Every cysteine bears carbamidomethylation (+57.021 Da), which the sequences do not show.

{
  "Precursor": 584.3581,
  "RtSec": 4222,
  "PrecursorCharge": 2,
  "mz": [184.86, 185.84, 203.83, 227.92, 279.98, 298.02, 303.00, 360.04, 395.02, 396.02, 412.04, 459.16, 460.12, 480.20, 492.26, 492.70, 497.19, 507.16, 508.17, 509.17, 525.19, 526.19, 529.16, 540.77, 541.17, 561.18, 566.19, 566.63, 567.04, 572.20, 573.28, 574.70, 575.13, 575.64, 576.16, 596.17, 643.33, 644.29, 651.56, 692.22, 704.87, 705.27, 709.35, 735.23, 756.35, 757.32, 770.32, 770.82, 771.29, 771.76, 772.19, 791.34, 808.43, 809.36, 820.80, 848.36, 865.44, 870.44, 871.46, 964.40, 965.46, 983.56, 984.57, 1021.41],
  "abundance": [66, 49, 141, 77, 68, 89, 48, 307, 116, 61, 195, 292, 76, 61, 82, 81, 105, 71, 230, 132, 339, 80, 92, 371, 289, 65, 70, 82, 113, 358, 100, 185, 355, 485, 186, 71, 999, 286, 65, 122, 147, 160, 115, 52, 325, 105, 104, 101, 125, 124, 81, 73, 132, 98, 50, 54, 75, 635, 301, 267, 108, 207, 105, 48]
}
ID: SPINLAIVGVGK - 0.99
Modifications: none
Molecular formula: C53H94N14O15
Explained peaks:
b2	184.86
b3-H2O	279.98
b3	298.02
y3	303.00
y4	360.04
b4-NH3	395.02
b4	412.04
y5	459.16
y5 13C	460.12
y10²⁺	492.26
a5	497.19
b5-H2O	507.16
b5-NH3	508.17
b5	525.19
b5 13C	526.19
y11²⁺	540.77
y6	572.20
y6 13C	573.28
p-H2O²⁺	575.64
b6	596.17
y7	643.33
y7 13C	644.29
b7-NH3	692.22
b7	709.35
y8	756.35
y8 13C	757.32
b8-NH3	791.34
b8	808.43
b9-NH3	848.36
b9	865.44
y9	870.44
y9 13C	871.46
b10	964.40
b10 13C	965.46
y10	983.56
y10 13C	984.57
b11	1021.41

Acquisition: Organism of origin: Rhizobium cf. leguminosarum. Experimental condition: material: whole cell lysate; treatment: sulfoquinovose. The peptides result from digestion with trypsin. Measured on LTQ Orbitrap Elite (CID). Fragments were measured at unit resolution, so match them within 0.5 m/z.